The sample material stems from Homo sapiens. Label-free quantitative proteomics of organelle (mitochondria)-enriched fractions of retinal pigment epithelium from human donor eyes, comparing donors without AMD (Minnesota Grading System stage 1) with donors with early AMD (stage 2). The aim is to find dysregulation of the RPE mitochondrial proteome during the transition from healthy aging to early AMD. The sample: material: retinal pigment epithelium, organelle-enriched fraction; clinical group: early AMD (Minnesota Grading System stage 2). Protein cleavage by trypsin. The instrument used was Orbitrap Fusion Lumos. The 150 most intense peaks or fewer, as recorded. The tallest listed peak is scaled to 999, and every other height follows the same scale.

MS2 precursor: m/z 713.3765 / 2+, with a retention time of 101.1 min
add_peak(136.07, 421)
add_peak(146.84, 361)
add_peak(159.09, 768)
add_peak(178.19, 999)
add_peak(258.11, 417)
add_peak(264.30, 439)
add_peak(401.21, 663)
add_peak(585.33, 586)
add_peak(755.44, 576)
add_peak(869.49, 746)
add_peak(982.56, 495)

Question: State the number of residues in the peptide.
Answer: 12 residues in total.

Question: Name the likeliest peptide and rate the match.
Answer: EQWLNGLALPER
Certainty: near certain
Other contenders: none close

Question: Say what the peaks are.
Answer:
| m/z | ion |
|---|---|
| 401.21 | y3 |
| 585.33 | y5 |
| 755.44 | y7 |
| 869.49 | y8 |
| 982.56 | y9 |
| 258.11 | b2 |
| 159.09 | immonium W |

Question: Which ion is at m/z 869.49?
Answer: The peak at m/z 869.49 is assigned to y8, which represents the last 8 residues (NGLALPER), charge 1+.

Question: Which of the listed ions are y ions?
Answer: y3, y5, y7, y8 and y9.

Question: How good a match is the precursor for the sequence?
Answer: Calculation gives m/z 713.3779, hence an error of -1.9 ppm.

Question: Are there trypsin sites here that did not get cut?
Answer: Zero missed sites.